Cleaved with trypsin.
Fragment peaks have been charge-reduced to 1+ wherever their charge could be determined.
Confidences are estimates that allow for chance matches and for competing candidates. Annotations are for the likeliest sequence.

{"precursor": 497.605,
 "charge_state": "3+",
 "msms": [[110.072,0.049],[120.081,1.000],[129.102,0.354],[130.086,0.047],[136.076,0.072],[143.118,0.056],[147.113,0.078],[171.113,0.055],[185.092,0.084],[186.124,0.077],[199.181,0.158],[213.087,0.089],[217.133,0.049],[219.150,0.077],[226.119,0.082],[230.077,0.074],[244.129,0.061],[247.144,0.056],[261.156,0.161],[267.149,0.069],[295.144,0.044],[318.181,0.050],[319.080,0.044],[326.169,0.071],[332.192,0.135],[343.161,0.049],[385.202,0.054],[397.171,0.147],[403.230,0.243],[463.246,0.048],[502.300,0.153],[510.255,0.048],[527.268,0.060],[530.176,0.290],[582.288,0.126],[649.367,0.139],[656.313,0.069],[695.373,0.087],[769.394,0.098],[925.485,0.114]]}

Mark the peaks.
m/z 147.113: y1
m/z 261.156: y2
m/z 332.192: y3
m/z 403.230: y4
m/z 502.300: y5
m/z 649.367: y6
m/z 186.124: b2
m/z 582.288: b6
m/z 695.373: b7
m/z 129.102: y1-18
m/z 130.086: y1-17
m/z 244.129: y2-17
m/z 143.118: internal-VA-28
m/z 171.113: internal-VA
m/z 185.092: internal-PS
m/z 213.087: internal-PD
m/z 219.150: internal-FV-28
m/z 247.144: internal-FV
m/z 267.149: internal-FF-28
m/z 295.144: internal-FF
m/z 318.181: internal-FVA
m/z 326.169: internal-PDI
m/z 397.171: internal-PSPD
m/z 510.255: internal-PSPDI
m/z 120.081: immonium F

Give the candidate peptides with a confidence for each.
GKPSPDIFFVAANK - 0.99

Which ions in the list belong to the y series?
y1, y2, y3, y4, y5 and y6.

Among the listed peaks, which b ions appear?
b2, b6 and b7.

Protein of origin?
pseudouridine 5'-phosphatase (LOC118277999, A0A9R0F219, Spodoptera frugiperda), residues 147 to 160.

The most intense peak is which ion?
m/z 120.081 is assigned as immonium F, that is, the immonium ion of phenylalanine.